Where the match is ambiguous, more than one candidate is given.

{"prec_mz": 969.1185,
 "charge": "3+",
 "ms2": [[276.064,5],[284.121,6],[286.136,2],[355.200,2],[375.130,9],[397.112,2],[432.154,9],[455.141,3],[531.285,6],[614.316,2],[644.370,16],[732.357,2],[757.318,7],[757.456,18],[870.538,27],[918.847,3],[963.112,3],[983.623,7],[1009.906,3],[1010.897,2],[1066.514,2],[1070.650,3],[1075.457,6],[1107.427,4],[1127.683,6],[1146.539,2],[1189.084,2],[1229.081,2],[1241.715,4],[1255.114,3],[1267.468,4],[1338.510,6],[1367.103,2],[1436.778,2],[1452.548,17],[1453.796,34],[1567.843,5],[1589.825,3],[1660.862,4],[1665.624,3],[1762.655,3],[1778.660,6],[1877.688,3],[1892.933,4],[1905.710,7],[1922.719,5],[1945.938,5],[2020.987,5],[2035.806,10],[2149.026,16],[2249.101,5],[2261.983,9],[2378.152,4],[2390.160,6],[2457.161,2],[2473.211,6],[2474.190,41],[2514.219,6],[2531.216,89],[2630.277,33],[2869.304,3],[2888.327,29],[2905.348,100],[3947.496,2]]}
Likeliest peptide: DC(cam)VGPEVEQAC(cam)ANPDNGSIILLENLR with a sodium ion in place of a proton (+21.982 Da); the site is not settled
P(correct): 90%
Species: Mus musculus | Observed mass: 2904.334 Da
Peaks accounted for: 276.064: b2, 284.121: int. GPE, 375.130: b3, 432.154: b4, 531.285: y4, 644.370: y5, 757.318: b7, 757.456: y6, 870.538: y7, 963.112: p-H2O^3, 983.623: y8, 1066.514: y19-NH3^2, 1070.650: y9, 1107.427: b10, 1127.683: y10, 1189.084: y21^2, 1229.081: y22-NH3^2, 1241.715: y11, 1267.468: b11, 1338.510: b12, 1436.778: y13-NH3, 1452.548: b13, 1453.796: y13, 1567.843: y14, 1778.660: b16, 1905.710: b18-NH3, 1922.719: b18, 2035.806: b19, 2149.026: y19, 2261.983: b21, 2457.161: y22-NH3, 2474.190: y22, 2531.216: y23, 2630.277: y24, 2905.348: p

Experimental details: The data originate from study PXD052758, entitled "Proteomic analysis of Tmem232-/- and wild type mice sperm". The sample analysed here came from Mus musculus. Recorded for this sample: material: sperm from caudal epididymis; time: 8 weeks old; multiplexed genotypes: Tmem232 knockout and wild type. Cleavage enzyme: trypsin. Instrument = timsTOF Pro. The software merged each recognised isotope cluster into one peak at charge 1.